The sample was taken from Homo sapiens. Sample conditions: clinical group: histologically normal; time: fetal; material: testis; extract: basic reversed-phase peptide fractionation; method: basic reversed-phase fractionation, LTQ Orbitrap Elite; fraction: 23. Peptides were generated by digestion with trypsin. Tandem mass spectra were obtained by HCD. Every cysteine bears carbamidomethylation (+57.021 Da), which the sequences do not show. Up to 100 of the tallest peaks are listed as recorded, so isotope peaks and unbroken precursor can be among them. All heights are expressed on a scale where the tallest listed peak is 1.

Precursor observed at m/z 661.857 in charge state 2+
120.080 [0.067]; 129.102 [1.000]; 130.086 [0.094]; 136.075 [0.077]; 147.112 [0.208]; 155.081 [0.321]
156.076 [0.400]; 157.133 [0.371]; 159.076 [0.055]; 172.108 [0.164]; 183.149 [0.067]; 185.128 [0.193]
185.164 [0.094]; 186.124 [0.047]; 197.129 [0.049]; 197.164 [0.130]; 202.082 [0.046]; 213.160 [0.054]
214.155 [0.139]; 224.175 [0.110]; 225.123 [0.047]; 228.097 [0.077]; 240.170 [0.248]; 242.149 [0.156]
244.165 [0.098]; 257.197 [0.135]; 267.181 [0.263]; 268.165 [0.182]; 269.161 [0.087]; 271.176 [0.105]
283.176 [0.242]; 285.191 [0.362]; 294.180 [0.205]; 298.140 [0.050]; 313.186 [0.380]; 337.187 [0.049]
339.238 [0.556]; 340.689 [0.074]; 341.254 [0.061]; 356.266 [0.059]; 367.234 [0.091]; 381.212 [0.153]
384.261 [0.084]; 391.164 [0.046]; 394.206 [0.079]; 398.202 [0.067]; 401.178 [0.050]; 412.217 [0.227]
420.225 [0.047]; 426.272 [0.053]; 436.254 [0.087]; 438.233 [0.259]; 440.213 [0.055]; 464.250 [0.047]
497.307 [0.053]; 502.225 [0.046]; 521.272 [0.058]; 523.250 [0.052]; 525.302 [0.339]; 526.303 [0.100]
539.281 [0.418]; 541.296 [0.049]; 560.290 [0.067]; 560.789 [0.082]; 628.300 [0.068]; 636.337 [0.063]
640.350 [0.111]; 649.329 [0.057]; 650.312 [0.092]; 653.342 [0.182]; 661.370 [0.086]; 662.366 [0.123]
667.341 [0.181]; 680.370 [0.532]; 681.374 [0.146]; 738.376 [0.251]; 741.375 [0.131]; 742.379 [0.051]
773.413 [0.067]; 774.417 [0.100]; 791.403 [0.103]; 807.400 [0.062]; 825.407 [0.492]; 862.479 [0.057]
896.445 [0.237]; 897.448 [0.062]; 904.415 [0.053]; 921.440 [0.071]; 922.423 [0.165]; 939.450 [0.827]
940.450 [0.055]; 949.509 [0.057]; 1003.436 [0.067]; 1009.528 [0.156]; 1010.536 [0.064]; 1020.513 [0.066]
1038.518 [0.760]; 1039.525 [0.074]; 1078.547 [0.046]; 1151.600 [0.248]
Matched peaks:
| m/z | ion |
|---|---|
| 147.11 | y1 +K |
| 294.18 | y2 +F |
| 381.21 | y3 +S |
| 438.23 | y4 +G |
| 539.28 | y5 +T |
| 667.34 | y6 +Q |
| 738.38 | y7 +A |
| 825.41 | y8 +S |
| 939.45 | y9 +N |
| 1038.52 | y10 +V |
| 1151.60 | y11 +I |
| 172.11 | b1 +[Carbamyl]-K |
| 285.19 | b2 +I |
| 384.26 | b3 +V |
| 129.10 | y1-H2O |
| 130.09 | y1-NH3 |
| 420.23 | y4-H2O |
| 521.27 | y5-H2O |
| 649.33 | y6-H2O |
| 650.31 | y6-NH3 |
| 807.40 | y8-H2O |
| 921.44 | y9-H2O |
| 922.42 | y9-NH3 |
| 1020.51 | y10-H2O |
| 267.18 | b2-H2O |
| 268.17 | b2-NH3 |
| 367.23 | b3-NH3 |
| 257.20 | a2 |
| 356.27 | a3 |
| 653.34 | precursor-NH3++ |
| 159.08 | internal SA |
| 185.16 | internal IV-CO |
| 202.08 | internal NS |
| 213.16 | internal IV |
| 401.18 | internal NSAQ |
| 120.08 | immonium F |
| 940.45 | y9 isotope |
| 1039.53 | y10 isotope |
Best hit: [Carbamyl]-KIVNSAQTGSFK
Posterior probability: 0.99
Other contenders: n/a
Modifications: carbamylation on the N-terminus
Elemental formula: C57H95N17O19
Theoretical neutral mass: 1321.6990 Da
Share of listed intensity explained: 49%
Bond coverage: 11 of 11
Order taken from the database: none